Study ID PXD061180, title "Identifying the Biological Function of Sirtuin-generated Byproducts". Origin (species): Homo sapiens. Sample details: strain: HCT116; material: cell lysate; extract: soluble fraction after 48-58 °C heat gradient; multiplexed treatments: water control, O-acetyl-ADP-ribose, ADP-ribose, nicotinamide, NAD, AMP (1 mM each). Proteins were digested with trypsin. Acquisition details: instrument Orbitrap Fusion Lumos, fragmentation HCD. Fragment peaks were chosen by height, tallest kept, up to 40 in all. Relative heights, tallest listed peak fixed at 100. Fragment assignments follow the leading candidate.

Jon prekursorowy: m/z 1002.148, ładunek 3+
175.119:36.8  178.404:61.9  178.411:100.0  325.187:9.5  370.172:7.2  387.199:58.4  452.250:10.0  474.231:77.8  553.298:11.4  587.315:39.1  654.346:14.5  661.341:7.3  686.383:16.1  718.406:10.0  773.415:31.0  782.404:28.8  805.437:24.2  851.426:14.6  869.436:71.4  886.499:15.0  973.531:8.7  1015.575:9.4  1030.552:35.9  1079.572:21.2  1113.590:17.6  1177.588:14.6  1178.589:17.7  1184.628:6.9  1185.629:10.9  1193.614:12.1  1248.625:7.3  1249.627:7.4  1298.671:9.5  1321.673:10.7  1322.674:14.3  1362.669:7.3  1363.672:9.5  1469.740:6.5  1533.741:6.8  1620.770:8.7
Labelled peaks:
- 175.119: y1+ +R
- 387.199: y3+ +PD
- 474.231: y4+ +S
- 587.315: y5+ +L
- 686.383: y6+ +V
- 773.415: y7+ +S
- 886.499: y8+ +L
- 973.531: y9+ +S
- 1030.552: y10+ +G
- 452.250: b1+ +(+304.21)-M(+15.99)
- 553.298: b2+ +T
- 654.346: b3+ +T
- 782.404: b4+ +Q
- 869.436: b5+ +S
- 1079.572: b7+ +PL
- 1193.614: b8+ +N
- 1321.673: b9+ +Q
- 370.172: y3-NH3+
- 718.406: b4-CH4SO+
- 805.437: b5-CH4SO+
- 851.426: b5-H2O+
- 1015.575: b7-CH4SO+
- 325.187: internal-PLN
- 1322.674: b9+ M+1
ID: (+304.21)-M(+15.99)TTQSPLNQSSM(+31.99)NAMGSLSVLSPDR - 0.55; (+304.21)-M(+15.99)TTQSPLNQSSMNAM(+31.99)GSLSVLSPDR - 0.30
Taxon: Homo sapiens
Observed mass: 3003.422 Da